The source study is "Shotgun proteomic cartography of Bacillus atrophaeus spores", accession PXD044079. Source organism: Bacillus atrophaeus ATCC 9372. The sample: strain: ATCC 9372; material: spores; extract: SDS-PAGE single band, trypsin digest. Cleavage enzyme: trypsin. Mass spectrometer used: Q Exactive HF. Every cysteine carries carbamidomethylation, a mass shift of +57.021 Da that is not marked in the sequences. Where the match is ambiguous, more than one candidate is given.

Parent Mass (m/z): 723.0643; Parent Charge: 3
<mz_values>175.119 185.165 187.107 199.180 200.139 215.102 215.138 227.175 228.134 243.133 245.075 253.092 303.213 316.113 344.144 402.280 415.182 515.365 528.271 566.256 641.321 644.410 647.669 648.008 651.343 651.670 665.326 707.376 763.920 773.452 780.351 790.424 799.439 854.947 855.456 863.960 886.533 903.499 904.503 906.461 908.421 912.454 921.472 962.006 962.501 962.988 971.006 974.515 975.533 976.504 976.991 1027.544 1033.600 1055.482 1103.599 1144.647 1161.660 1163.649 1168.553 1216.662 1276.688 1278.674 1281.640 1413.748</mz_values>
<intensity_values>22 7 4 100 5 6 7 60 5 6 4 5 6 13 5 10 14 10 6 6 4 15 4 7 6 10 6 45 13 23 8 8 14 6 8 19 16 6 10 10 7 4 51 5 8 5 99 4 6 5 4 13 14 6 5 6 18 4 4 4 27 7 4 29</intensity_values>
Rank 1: LLVDEAIHDQFLEEIVKR
Reliability: 99%
Modified residues: none
Calculated mass: 2166.1685 Da
Backbone bonds with an ion: 17 of 17
Taxon: Bacillus atrophaeus
Precursor neutral mass: 2166.171 Da
Residues whose order the peaks leave open: none
Assignments:
m/z 175.119: y1
m/z 303.213: y2
m/z 402.280: y3
m/z 515.365: y4
m/z 644.410: y5
m/z 773.452: y6
m/z 886.533: y7
m/z 1033.600: y8
m/z 1161.660: y9
m/z 1276.688: y10
m/z 1413.748: y11
m/z 707.376: y11++
m/z 763.920: y12++
m/z 799.439: y13++
m/z 863.960: y14++
m/z 921.472: y15++
m/z 971.006: y16++
m/z 647.669: y16+++
m/z 1027.544: y17++
m/z 227.175: b2
m/z 1281.640: b11
m/z 641.321: b11++
m/z 790.424: y13-H2O++
m/z 854.947: y14-H2O++
m/z 962.006: y16-H2O++
m/z 962.501: y16-NH3++
m/z 199.180: a2
m/z 187.107: VD-CO internal
m/z 215.102: VD internal
m/z 215.138: LE-CO internal
m/z 243.133: LE internal
m/z 245.075: DE internal
m/z 253.092: HD internal
m/z 316.113: DEA internal
m/z 344.144: VDE internal
m/z 415.182: VDEA internal
m/z 648.008: y16+++ isotope
m/z 855.456: y14-H2O++ isotope